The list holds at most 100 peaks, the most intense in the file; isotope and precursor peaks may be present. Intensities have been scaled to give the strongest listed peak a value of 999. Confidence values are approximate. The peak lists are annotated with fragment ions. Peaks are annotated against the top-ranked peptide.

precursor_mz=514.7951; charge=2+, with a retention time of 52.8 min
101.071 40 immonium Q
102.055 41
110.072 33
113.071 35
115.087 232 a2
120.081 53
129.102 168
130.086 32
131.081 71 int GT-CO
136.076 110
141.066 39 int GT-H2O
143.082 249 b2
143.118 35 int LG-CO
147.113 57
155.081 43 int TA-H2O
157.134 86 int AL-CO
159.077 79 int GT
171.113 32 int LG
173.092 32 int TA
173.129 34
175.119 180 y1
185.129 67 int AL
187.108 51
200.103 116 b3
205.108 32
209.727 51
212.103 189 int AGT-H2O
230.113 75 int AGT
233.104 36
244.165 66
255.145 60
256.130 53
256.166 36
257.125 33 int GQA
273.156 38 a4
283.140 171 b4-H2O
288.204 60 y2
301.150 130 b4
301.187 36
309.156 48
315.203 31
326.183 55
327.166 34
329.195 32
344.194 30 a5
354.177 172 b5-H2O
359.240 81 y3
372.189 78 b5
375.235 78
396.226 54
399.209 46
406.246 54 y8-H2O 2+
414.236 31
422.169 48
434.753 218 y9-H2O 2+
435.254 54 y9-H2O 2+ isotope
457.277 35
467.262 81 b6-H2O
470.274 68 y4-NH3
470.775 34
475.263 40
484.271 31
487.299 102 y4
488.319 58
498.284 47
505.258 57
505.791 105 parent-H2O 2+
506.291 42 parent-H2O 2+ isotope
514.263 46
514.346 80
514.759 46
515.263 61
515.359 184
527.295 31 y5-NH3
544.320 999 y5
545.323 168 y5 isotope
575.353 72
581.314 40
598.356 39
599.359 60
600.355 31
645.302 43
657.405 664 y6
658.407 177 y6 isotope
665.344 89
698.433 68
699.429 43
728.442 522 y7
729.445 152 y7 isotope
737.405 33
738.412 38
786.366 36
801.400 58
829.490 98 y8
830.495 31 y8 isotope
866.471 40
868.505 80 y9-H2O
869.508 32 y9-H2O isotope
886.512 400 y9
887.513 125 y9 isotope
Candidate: AAGTALGQALR (prob. 99%)
Mods: none
Theoretical neutral mass: 1027.5774 Da
Cleavages seen: 9 of 10
From protein: Embryonal Fyn-associated substrate (EFS, O43281)
Residues: 506-516

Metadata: The sample analysed here came from Homo sapiens. Experimental condition: material: cultured breast cancer cells; fraction: 01. Proteolysis was carried out with trypsin. Ions fragmented via HCD.